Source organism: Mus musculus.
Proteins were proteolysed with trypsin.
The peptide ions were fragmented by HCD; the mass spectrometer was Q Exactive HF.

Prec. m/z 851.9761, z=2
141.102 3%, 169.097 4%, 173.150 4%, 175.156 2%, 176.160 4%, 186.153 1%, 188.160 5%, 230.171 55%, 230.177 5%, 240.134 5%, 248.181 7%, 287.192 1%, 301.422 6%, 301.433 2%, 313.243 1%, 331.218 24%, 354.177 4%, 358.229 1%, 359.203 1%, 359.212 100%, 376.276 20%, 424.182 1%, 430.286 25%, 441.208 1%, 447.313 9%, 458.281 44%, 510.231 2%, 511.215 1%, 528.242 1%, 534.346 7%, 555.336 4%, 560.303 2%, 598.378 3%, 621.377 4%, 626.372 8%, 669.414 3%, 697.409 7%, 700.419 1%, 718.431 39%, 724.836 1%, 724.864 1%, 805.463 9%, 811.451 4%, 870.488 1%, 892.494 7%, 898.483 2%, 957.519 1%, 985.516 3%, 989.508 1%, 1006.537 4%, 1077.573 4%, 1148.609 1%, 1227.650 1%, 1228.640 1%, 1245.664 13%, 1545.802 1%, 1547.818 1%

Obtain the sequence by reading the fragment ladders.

The neutral mass calculated from the precursor m/z 851.9761 and charge 2+ is 1701.938 Da.

y-ion ladder, read starting at the C-terminus, from H2O plus a proton (19.018):
y1 376.276: +357.258 = K(+229.16)
y2 447.313: +71.037 = A
y3 534.346: +87.033 = S
y4 621.377: +87.031 = S
y5 718.431: +97.054 = P
y6 805.463: +87.032 = S
y7 892.494: +87.031 = S
y8 1006.537: +114.043 = N
y9 1077.573: +71.036 = A
y10 1148.609: +71.036 = A
y11 1245.664: +97.055 = P
Gap from the last y ion to MH+: 457.28 = a gap (could be D + L/I, or E + V, after taking off the terminal +229.16, in either order)

b series, N-terminal end first, starting from the mass of a proton (1.007):
b1 359.212: +358.205 = E with the terminal +229.16
b2 458.281: +99.069 = V
b3 555.336: +97.055 = P
b4 626.372: +71.036 = A
b5 697.409: +71.037 = A
b6 811.451: +114.042 = N
b7 898.483: +87.032 = S
b8 985.516: +87.033 = S

Calculated mass 1701.930 Da; matched peptide [TMT6plex]-EVPAANSSPSSAK[TMT6plex].

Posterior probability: 0.99
Labelled peaks:
141.102 → PA-CO internal
169.097 → PA internal
230.171 → whole tag
240.134 → PAA internal
331.218 → a1
354.177 → PAAN internal
359.212 → b1
376.276 → y1
430.286 → a2
441.208 → PAANS internal
447.313 → y2
458.281 → b2
528.242 → PAANSS internal
534.346 → y3
555.336 → b3
598.378 → a4
621.377 → y4
626.372 → b4
669.414 → a5
697.409 → b5
700.419 → y5-H2O
718.431 → y5
805.463 → y6
811.451 → b6
870.488 → a7
892.494 → y7
898.483 → b7
957.519 → a8
985.516 → b8
989.508 → y8-NH3
1006.537 → y8
1077.573 → y9
1148.609 → y10
1227.650 → y11-H2O
1228.640 → y11-NH3
1245.664 → y11